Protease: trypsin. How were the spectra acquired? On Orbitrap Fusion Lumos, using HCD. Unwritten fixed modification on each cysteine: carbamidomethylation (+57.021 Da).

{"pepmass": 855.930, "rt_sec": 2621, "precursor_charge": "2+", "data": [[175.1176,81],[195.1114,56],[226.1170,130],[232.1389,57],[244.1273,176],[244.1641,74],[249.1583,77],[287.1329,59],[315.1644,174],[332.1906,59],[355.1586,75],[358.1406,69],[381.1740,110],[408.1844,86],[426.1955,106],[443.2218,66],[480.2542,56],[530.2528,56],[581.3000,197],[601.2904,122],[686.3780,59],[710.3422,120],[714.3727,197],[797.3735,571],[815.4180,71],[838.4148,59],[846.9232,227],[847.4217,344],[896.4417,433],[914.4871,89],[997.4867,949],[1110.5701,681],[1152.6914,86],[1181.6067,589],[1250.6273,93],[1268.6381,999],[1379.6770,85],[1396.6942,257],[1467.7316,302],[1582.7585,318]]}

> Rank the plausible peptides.
KDAQSALTVSETTFGR, probability 99%

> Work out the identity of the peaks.
175.1176 is y1 +R; 232.1389 is y2 +G; 480.2542 is y4 +TF; 581.3000 is y5 +T; 710.3422 is y6 +E; 797.3735 is y7 +S; 896.4417 is y8 +V; 997.4867 is y9 +T; 1110.5701 is y10 +L; 1181.6067 is y11 +A; 1268.6381 is y12 +S; 1396.6942 is y13 +Q; 1467.7316 is y14 +A; 1582.7585 is y15 +D; 244.1273 is b2 +KD; 315.1644 is b3 +A; 443.2218 is b4 +Q; 530.2528 is b5 +S; 601.2904 is b6 +A; 714.3727 is b7 +L; 815.4180 is b8 +T; 914.4871 is b9 +V; 1250.6273 is y12-H2O; 1379.6770 is y13-NH3; 226.1170 is b2-H2O; 426.1955 is b4-NH3; 686.3780 is a7; 846.9232 is precursor-H2O²⁺; 847.4217 is precursor-NH3²⁺; 287.1329 is int. AQS

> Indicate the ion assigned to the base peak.
You are looking at y12 at m/z 1268.6381, which corresponds to the last 12 residues (SALTVSETTFGR), charge 1+.

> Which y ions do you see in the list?
y1, y2, y4, y5, y6, y7, y8, y9, y10, y11, y12, y13, y14 and y15.

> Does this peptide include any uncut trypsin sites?
Cleavage was missed after K1, for a total of 1.